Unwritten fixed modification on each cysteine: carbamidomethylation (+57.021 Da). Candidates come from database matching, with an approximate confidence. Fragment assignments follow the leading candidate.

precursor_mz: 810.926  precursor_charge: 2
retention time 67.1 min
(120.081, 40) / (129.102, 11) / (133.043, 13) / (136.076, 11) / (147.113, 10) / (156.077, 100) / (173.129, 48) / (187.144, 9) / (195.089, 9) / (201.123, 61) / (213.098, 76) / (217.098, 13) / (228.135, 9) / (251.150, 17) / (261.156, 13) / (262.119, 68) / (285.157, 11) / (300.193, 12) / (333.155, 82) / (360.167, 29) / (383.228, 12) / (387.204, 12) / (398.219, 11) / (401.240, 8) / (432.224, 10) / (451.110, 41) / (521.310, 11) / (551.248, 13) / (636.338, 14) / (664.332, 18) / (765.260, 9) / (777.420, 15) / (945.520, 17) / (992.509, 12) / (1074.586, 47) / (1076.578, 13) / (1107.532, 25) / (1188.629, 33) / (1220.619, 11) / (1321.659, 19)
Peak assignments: {"147.113": "y1+ +K", "261.156": "y2+ +N", "521.310": "y4+ +FL", "636.338": "y5+ +D", "992.509": "y8+ +ENI", "1107.532": "y9+ +D", "1220.619": "y10+ +L", "1321.659": "y11+ +T", "201.123": "b2+ +SI", "300.193": "b3+ +V", "401.240": "b4+ +T", "129.102": "y1-H2O+", "383.228": "b4-H2O+", "173.129": "a2+", "120.081": "F immonium"}
Proposed peptides:
1) SIVTLDENIDFLNK [near certain]
Modified residues: none | Formula: C72H117N17O25 | Theoretical neutral mass: 1619.8407 Da | Explained intensity: 31% | Bonds covered: 9 of 13 | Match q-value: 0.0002 | Species: Psylliodes chrysocephalus | Observed mass: 1619.837 Da | Stretches of unproven order: S1-I2, E7-I9, F11-L12
Further peaks fit a co-eluting peptide: FNAVNPTVILTDMGK (2+), giving b2+ 262.119, b3+ 333.155, b4+ 432.224, y5+ 551.248, y6+ 664.332, y7+ 777.420, y10+ 1074.586, y11+ 1188.629

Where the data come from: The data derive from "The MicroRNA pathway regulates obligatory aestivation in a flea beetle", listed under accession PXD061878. Biological source: Psylliodes chrysocephalus. Conditions of this sample: material: whole body, adult females (pool of 4). Digested with trypsin. Note that the data were acquired on Q Exactive with HCD fragmentation.